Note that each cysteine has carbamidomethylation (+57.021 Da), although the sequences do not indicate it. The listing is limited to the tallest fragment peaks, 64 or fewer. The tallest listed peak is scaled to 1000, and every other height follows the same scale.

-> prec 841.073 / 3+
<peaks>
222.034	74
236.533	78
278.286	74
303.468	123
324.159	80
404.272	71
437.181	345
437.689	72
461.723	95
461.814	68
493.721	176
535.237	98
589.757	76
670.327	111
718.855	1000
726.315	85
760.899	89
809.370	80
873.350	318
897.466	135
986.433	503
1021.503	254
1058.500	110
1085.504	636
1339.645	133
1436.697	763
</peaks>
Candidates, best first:
  DRQNPDM(ox)LVPPETDHGTVENLK (very likely, 90%)
Modified residues: oxidation on M7
Monoisotopic mass: 2520.1915 Da
Matched intensity: 77%
Bond coverage: 5 of 21
Protein: Oxalate decarboxylase (BATR1942_14555, A0ABN3ZFJ5)
Protein positions: 28-49
Organism: Bacillus atrophaeus
Neutral mass: 2520.197 Da
Order not shown by the fragments: D1-D6, P11-K22
Labelled peaks: 437.181: b7²⁺, 493.721: b8²⁺, 670.327: y12²⁺, 718.855: y13²⁺, 726.315: b6, 873.350: b7, 986.433: b8, 1021.503: b9-CH4SO, 1085.504: b9, 1339.645: y12, 1436.697: y13

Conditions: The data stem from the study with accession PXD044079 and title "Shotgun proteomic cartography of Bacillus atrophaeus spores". The sample was obtained from Bacillus atrophaeus ATCC 9372. Sample conditions: strain: ATCC 9372; material: spores; extract: SDS-PAGE single band, trypsin digest. Digestion protease: trypsin. The instrument was Q Exactive HF.